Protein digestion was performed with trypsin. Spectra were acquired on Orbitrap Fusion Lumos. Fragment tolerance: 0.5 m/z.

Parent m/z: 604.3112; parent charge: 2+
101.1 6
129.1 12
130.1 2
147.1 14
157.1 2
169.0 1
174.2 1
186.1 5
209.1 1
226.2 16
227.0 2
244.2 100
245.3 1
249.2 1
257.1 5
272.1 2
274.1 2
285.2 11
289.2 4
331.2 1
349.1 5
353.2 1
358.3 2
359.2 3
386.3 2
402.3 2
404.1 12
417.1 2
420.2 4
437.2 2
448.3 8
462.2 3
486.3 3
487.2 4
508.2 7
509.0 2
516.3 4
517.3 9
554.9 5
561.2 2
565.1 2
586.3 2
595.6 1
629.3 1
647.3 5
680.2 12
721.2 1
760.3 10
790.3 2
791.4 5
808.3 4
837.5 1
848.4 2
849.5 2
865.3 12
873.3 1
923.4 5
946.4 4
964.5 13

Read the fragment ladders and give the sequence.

For the precursor at m/z 604.3112 in charge state 2+, the neutral mass is 1206.608 Da.

y-ion series, C-terminus onward, starting at 19.018 (water plus a proton):
y1 147.1: +128.1 = K/Q
y2 244.2: +97.1 = P
y3 359.2: +115.0 = D
y4 487.2: +128.0 = K/Q
y5 647.3: +160.1 = C(+57.02)
y6 760.3: +113.0 = L/I
y7 923.4: +163.1 = Y
Remaining mass between the last y ion and MH+: 284.2 = a mass that would fit F + H, or H + M(+15.99), or K/Q + R

Starting from a proton (1.007), the b series reads from the N-terminus:
b 157.1: +156.1 = a mass that would fit R, or G + V
b 285.2: +128.1 = K/Q
b 448.3: +163.1 = Y
b 964.5: +516.2 = an open gap
What remains between the final b ion and the whole peptide (MH+, less water)? 225.1 = a mass that would fit K/Q + P

From these steps alone: [156.1](K/Q)YLC[+57.0215](K/Q)DP(K/Q). Read L as L or I.

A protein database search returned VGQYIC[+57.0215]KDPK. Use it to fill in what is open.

The gap of 156.1 is VG, calculated 156.090.
The peptide's calculated mass is 1206.607 Da.

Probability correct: 99%
Peak labels: 147.1 is y1, 244.2 is y2, 359.2 is y3, 487.2 is y4, 647.3 is y5, 760.3 is y6, 923.4 is y7, 462.2 is y7++, 554.9 is y9++, 157.1 is b2, 285.2 is b3, 448.3 is b4, 964.5 is b8, 226.2 is y2-H2O, 517.3 is y8-H2O++, 946.4 is b8-H2O, 257.1 is a3, 420.2 is a4, 129.1 is a2 or y1-H2O